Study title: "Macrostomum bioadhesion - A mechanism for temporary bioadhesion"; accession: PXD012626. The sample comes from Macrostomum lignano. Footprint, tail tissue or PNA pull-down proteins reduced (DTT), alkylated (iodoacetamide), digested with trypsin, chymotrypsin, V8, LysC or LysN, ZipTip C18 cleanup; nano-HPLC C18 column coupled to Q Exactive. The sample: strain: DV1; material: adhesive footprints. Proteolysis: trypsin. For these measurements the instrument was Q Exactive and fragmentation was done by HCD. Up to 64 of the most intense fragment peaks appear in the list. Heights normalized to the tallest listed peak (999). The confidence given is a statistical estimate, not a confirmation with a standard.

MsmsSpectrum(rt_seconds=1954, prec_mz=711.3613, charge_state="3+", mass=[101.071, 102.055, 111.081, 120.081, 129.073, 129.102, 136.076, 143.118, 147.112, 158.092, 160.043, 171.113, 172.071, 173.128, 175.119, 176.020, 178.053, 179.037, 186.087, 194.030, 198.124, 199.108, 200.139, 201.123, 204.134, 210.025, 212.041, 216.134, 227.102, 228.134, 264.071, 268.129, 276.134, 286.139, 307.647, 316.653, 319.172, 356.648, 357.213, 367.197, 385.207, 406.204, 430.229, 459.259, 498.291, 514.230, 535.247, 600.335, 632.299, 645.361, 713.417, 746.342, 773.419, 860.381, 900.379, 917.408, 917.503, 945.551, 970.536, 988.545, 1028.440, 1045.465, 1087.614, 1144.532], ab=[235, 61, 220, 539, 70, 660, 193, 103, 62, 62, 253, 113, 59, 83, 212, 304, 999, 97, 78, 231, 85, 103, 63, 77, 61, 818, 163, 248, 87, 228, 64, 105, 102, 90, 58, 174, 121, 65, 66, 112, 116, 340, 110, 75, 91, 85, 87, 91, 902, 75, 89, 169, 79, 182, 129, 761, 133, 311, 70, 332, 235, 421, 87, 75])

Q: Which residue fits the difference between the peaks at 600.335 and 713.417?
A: A difference of 113.082 is observed; it matches leucine or isoleucine (L/I), residue mass 113.084.

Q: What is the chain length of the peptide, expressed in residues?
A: 21 amino acid residues.

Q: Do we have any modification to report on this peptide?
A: No, none to report.

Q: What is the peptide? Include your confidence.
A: SKPTSVLFGAVQGNNPESGSR
Match probability: 99%

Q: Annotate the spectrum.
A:
| m/z | ion |
|---|---|
| 101.071 | imm(Q) |
| 102.055 | imm(E) |
| 120.081 | imm(F) |
| 143.118 | int(AV-CO) |
| 158.092 | y1-NH3 |
| 171.113 | int(AV) |
| 172.071 | int(GN) |
| 175.119 | y1 |
| 186.087 | int(QG) |
| 198.124 | b2-H2O |
| 199.108 | b2-NH3 |
| 200.139 | int(VQ-CO) |
| 216.134 | b2 |
| 227.102 | int(PE) |
| 228.134 | int(VQ) |
| 268.129 | y5++ |
| 276.134 | int(FGA) |
| 286.139 | int(PTS) |
| 307.647 | y6-H2O++ |
| 316.653 | y6++ |
| 319.172 | y3 |
| 357.213 | b7++ |
| 385.207 | int(PTSV) |
| 406.204 | y4 |
| 459.259 | b9++ |
| 498.291 | int(PTSVL) |
| 514.230 | y10-H2O++ |
| 535.247 | y5 |
| 600.335 | b6 |
| 632.299 | y6 |
| 645.361 | int(PTSVLF) |
| 713.417 | b7 |
| 746.342 | y7 |
| 860.381 | y8 |
| 900.379 | y9-NH3 |
| 917.408 | y9 |
| 917.503 | b9 |
| 970.536 | b10-H2O |
| 988.545 | b10 |
| 1028.440 | y10-NH3 |
| 1045.465 | y10 |
| 1087.614 | b11 |
| 1144.532 | y11 |

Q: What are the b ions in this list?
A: b2, b6, b7, b9, b10 and b11.

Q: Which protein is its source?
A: Peptidase S1 domain-containing protein (A0A1I8GDB5), residues 62 to 82 (shared; other genes: 5).